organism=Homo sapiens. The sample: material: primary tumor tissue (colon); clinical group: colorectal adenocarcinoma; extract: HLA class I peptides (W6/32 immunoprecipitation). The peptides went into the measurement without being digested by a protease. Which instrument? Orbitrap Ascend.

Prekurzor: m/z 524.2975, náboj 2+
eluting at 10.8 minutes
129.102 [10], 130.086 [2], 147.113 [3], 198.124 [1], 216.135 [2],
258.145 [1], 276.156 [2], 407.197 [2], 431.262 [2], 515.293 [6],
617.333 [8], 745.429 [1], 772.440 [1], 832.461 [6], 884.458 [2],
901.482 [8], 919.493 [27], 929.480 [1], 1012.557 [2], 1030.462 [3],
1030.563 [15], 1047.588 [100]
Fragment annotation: y1-H2O = 129.102, y1-NH3 = 130.086, y1 = 147.113, b2-H2O = 198.124, b2 = 216.135, y2-H2O = 258.145, y2 = 276.156, y3 = 407.197, b4 = 431.262, prec-H2O++ = 515.293, y5 = 617.333, y6 = 745.429, b7 = 772.440, y7 = 832.461, b8-NH3 = 884.458, b8 = 901.482, y8 = 919.493, prec = 1047.588
Peptide candidates: {"KSSKPIMEK": 0.99}
Molecular formula: C45H82N12O14S
Calculated mass: 1046.5794 Da
Mass error: +1.0 ppm
Explained intensity: 89%
Cleavages seen: 7 of 8
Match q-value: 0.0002
From protein: Transcription factor HES-1 (HES1, Q14469)
Location: 36-44
Protein's organism: Homo sapiens
Neutral mass: 1046.580 Da
Order not fixed by the main ion series: P5-I6